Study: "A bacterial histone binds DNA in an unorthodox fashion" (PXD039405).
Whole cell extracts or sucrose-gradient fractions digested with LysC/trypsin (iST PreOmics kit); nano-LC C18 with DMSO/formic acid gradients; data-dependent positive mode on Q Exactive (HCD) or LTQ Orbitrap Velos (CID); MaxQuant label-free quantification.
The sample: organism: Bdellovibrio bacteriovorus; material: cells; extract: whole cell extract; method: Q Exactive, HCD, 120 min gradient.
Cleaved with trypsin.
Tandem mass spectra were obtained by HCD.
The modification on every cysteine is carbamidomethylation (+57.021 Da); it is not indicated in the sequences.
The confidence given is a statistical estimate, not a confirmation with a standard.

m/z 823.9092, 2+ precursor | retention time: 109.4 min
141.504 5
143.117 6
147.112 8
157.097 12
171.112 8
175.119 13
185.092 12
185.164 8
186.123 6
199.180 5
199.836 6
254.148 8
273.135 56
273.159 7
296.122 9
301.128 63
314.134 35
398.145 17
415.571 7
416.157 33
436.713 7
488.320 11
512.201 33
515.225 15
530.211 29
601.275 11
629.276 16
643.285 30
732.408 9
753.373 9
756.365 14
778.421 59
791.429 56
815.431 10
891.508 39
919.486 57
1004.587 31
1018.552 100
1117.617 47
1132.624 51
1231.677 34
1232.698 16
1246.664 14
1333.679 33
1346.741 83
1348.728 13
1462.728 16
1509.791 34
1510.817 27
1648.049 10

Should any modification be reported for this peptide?
None.

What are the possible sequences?
1. SPESEVVQSTDSILR, 0.90

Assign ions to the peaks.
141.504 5 ?
143.117 6 ?
147.112 8 ?
157.097 12 a2+
171.112 8 ?
175.119 13 y1+
185.092 12 b2+
185.164 8 ?
186.123 6 ?
199.180 5 ?
199.836 6 ?
254.148 8 ?
273.135 56 ?
273.159 7 ?
296.122 9 b3-H2O+
301.128 63 ?
314.134 35 b3+
398.145 17 ?
415.571 7 ?
416.157 33 ?
436.713 7 ?
488.320 11 y4+
512.201 33 b5-H2O+
515.225 15 ?
530.211 29 b5+
601.275 11 ?
629.276 16 b6+
643.285 30 ?
732.408 9 ?
753.373 9 ?
756.365 14 ?
778.421 59 ?
791.429 56 y7+
815.431 10 ?
891.508 39 ?
919.486 57 y8+
1004.587 31 ?
1018.552 100 y9+
1117.617 47 y10+
1132.624 51 ?
1231.677 34 ?
1232.698 16 ?
1246.664 14 y11+
1333.679 33 y12+
1346.741 83 ?
1348.728 13 ?
1462.728 16 y13+
1509.791 34 ?
1510.817 27 ?
1648.049 10 ?

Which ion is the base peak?
The peak at m/z 1018.552 belongs to y9+, i.e. the last 9 residues (VQSTDSILR), charge 1+.

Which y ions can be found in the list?
y1, y4, y7, y8, y9, y10, y11, y12 and y13.